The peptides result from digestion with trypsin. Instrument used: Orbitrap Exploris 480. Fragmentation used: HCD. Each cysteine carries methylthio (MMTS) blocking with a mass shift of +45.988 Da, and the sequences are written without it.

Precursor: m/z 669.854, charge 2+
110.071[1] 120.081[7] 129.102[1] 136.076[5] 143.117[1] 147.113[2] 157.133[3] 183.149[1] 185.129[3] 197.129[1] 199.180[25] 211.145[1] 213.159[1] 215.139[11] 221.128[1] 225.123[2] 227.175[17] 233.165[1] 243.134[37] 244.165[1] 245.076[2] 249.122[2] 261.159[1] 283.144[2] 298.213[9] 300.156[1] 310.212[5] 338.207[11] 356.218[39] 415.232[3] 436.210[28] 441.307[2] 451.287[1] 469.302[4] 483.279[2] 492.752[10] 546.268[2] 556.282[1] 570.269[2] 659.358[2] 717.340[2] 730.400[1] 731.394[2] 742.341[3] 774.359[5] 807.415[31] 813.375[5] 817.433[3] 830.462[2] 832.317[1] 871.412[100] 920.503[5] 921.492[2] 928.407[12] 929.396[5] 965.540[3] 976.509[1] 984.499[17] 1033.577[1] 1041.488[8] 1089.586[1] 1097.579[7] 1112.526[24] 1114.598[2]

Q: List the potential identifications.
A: LIALDAADDFFK [very high]

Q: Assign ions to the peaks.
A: 120.081 immonium F | 129.102 y1-H2O | 147.113 y1 | 199.180 a2 | 227.175 b2 | 298.213 b3 | 300.156 ALD internal | 556.282 y4 | 742.341 y6 | 813.375 y7 | 928.407 y8 | 1041.488 y9 | 1112.526 y10
Probable second peptide in the scan: ELILPGFTFM[Oxidation]R [z=2] - 243.134 b2 | 356.218 b3 | 469.302 b4 | 570.269 y4 | 717.340 y5 | 774.359 y6 | 871.412 y7 | 984.499 y8 | 1097.579 y9